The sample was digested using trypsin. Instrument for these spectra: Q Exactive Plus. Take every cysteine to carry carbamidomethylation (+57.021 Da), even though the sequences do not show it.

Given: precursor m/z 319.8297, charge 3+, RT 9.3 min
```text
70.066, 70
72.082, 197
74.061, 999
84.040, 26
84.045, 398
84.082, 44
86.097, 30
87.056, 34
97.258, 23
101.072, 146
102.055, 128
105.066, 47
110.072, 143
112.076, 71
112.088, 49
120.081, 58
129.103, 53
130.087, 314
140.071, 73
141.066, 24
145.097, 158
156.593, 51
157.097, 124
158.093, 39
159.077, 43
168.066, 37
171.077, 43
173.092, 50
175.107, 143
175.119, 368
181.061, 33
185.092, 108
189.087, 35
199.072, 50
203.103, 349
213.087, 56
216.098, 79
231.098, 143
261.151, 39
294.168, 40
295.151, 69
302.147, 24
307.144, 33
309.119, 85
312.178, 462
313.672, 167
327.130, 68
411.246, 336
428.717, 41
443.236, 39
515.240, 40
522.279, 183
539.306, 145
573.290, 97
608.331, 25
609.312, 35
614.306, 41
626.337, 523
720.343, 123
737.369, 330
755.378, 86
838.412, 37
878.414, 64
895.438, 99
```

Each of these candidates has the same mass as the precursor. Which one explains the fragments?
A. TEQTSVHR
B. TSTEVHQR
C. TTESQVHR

The answer is C.

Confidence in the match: high, 99%
What each peak is: 175.119 y1 +R, 312.178 y2 +H, 156.593 y2(2+), 411.246 y3 +V, 539.306 y4 +Q, 626.337 y5 +S, 313.672 y5(2+), 755.378 y6 +E, 428.717 y7(2+) +T, 203.103 b2 +TT, 158.093 y1-17, 294.168 y2-18, 295.151 y2-17, 522.279 y4-17, 608.331 y5-18, 609.312 y5-17, 737.369 y6-18, 838.412 y7-18, 185.092 b2-18, 74.061 a1, 175.107 a2, 213.087 internal TE-18, 216.098 internal SQ, 231.098 internal TE, 72.082 Imm-V, 84.045 Imm-E-18, 101.072 Imm-Q, 102.055 Imm-E, 110.072 Imm-H, 112.088 Imm-R-17